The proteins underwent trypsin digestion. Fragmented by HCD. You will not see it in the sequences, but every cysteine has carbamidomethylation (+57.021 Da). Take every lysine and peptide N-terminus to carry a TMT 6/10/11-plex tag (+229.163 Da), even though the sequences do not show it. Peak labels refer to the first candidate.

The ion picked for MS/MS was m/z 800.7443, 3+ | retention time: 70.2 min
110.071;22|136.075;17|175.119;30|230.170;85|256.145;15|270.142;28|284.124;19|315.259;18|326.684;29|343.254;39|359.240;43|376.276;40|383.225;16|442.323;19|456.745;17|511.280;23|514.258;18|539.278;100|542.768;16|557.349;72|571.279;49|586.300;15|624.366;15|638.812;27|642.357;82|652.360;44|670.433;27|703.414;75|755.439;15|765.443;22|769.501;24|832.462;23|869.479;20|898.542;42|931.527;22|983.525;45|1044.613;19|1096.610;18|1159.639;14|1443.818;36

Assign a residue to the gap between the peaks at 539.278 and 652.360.
The residue mass of leucine or isoleucine (L/I) is 113.084, which matches the gap of 113.082.

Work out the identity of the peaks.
{"y_1": 175.12, "y_3": 359.24, "y_6": 642.36, "y_7": 755.44, "y_8": 869.48, "y_9": 983.53, "y_10": 1096.61, "b_3": 539.28, "b_3(2+)": 270.14, "b_4": 652.36, "b_4(2+)": 326.68, "b_5": 765.44, "b_5(2+)": 383.23, "b_6(2+)": 456.75, "b_7(2+)": 514.26, "b_8(2+)": 542.77, "b_9(2+)": 571.28, "a_3": 511.28, "a_4": 624.37, "int PAD": 284.12, "immonium H": 110.07, "immonium Y": 136.08, "intact tag": 230.17}

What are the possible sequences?
DGHLLM[Oxidation]DGGYINNLPADIAR (confidence 99%)